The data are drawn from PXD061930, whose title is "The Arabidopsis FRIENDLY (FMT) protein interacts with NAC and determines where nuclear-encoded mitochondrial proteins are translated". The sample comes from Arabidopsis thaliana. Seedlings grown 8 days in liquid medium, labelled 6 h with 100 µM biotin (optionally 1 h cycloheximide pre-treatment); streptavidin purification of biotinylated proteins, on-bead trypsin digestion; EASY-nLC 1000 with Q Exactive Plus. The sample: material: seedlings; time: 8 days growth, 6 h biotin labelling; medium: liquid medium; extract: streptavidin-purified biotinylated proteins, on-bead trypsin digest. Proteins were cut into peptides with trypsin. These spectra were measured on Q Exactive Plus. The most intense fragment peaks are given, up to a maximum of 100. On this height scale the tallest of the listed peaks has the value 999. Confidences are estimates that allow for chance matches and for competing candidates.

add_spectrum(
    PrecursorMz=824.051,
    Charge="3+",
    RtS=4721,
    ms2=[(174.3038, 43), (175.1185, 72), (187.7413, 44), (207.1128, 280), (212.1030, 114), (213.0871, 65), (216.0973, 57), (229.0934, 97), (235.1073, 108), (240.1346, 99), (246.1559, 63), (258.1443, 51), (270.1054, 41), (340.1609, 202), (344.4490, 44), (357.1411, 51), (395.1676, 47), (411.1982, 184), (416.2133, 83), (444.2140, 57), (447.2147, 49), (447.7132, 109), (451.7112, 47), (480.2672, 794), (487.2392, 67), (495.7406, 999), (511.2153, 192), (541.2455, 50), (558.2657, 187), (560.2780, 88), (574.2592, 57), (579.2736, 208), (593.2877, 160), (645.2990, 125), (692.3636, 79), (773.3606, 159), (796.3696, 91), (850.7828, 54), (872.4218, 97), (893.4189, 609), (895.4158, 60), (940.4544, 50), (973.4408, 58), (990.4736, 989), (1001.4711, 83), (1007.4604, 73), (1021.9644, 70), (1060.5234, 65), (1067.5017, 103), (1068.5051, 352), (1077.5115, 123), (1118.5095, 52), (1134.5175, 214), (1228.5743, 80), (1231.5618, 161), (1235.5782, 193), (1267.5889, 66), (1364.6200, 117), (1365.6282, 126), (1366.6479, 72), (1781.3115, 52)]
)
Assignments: 175.12 [y1] | 207.11 [a2] | 212.10 [PN internal] | 213.09 [DP internal] | 216.10 [SQ internal] | 235.11 [b2] | 246.16 [y2] | 340.16 [PNQ internal] | 411.20 [APNQ internal] | 447.21 [y8++] | 480.27 [y4] | 495.74 [y9++] | 511.22 [PPSND internal] | 558.27 [PNQAF internal] | 574.26 [b5] | 645.30 [b6] | 796.37 [y7] | 893.42 [y8] | 973.44 [y9-NH3] | 990.47 [y9] | 1007.46 [b9] | 1077.51 [y10] | 1118.51 [y21++] | 1134.52 [y11] | 1235.58 [b11] | 1364.62 [y13] | 1365.63 [y13 M+1]
Candidate: YAPNQAFSQVETGSPPSNDPHAR
Assignment confidence: 0.99
Modified residues: none
Chemical formula: C106H156N32O37
Intensity explained: 67%
Bond coverage: 14 of 22
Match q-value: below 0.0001